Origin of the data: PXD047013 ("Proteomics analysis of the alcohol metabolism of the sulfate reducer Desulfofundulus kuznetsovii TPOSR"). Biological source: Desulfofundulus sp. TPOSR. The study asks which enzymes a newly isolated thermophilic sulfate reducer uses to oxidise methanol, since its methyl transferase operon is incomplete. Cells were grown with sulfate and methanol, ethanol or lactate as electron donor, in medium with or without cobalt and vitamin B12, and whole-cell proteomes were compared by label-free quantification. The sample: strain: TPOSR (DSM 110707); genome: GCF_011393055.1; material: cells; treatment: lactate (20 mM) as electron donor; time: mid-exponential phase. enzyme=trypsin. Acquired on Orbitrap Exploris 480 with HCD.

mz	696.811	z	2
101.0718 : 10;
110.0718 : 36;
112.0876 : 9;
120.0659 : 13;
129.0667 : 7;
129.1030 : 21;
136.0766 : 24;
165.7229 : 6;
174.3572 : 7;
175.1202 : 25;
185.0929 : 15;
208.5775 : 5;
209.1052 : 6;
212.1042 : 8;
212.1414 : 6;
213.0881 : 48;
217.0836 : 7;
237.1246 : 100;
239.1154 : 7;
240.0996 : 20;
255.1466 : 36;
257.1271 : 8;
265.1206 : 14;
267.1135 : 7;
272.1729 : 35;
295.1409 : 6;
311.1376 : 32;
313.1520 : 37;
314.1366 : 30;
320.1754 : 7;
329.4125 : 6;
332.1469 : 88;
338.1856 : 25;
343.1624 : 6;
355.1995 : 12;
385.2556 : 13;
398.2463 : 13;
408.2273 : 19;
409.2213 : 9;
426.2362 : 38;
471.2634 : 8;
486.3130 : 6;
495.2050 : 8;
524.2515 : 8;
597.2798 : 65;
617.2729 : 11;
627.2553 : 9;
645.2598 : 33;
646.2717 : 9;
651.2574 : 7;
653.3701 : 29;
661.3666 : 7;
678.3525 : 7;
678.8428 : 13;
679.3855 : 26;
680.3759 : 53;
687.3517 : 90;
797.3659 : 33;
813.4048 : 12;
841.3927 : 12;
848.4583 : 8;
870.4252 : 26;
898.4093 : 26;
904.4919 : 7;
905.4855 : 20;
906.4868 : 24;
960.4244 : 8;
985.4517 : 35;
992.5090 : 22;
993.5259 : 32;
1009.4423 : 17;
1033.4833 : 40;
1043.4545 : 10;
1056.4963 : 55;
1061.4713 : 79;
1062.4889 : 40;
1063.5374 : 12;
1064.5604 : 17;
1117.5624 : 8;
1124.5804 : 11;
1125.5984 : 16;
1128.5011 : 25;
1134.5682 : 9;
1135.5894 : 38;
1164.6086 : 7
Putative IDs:
1) TYGADHPVGYPDT, confident, 99%
Calculated monoisotopic mass: 1391.5994 Da | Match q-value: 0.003 | Observed mass: 1391.607 Da | Peptide ends: one end was not made by the enzyme
Fragment assignments: 110.0718 [immonium H]; 120.0659 [y(1)]; 136.0766 [immonium Y]; 217.0836 [y(2)-H2O]; 237.1246 [a(2)]; 265.1206 [b(2)]; 314.1366 [y(3)-H2O]; 332.1469 [y(3)]; 495.2050 [y(4)]; 617.2729 [a(6)]; 627.2553 [b(6)-H2O]; 645.2598 [b(6)]; 646.2717 [y(12)++]; 841.3927 [b(8)]; 898.4093 [b(9)]; 1033.4833 [a(10)]; 1043.4545 [b(10)-H2O]; 1061.4713 [b(10)]; 1128.5011 [y(11)]